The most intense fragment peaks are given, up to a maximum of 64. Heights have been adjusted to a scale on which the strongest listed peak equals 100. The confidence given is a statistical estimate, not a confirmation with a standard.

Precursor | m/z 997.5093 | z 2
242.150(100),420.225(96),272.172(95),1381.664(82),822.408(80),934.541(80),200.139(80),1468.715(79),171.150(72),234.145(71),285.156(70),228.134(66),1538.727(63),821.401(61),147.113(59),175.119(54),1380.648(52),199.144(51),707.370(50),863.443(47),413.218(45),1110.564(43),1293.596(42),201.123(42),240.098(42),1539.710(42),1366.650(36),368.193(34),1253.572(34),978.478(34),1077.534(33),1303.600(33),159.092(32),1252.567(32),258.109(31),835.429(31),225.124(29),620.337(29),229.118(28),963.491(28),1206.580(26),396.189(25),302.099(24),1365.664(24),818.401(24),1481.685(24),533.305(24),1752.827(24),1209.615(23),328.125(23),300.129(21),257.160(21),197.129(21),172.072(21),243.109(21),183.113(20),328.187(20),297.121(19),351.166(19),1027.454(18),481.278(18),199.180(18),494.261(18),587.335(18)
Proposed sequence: IQNGLSGDVFQQSSIWSK (secure, 99%)
Elemental formula: C88H136N24O29
Precursor error: +6.8 ppm
Intensity explained: 38%
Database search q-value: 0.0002
Organism: Caenorhabditis elegans
Residues whose order the peaks leave open: I1-Q2, N3-G4, G7-D8
Annotation: 147.113 (y1 +K); 234.145 (y2 +S); 420.225 (y3 +W); 533.305 (y4 +I); 620.337 (y5 +S); 707.370 (y6 +S); 835.429 (y7 +Q); 963.491 (y8 +Q); 1110.564 (y9 +F); 1209.615 (y10 +V); 1381.664 (y12 +GD); 1468.715 (y13 +S); 1752.827 (y16 +NGL); 242.150 (b2 +IQ); 413.218 (b4 +NG); 818.401 (y7-NH3); 225.124 (b2-NH3); 396.189 (b4-NH3); 285.156 (int NGL); 300.129 (int QNG); 159.092 (immonium W)

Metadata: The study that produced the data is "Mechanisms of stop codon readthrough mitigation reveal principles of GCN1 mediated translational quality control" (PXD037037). Species in the dataset: Caenorhabditis elegans and Homo sapiens. The peptides come from proteins digested with trypsin. These are HCD spectra acquired on Q Exactive HF.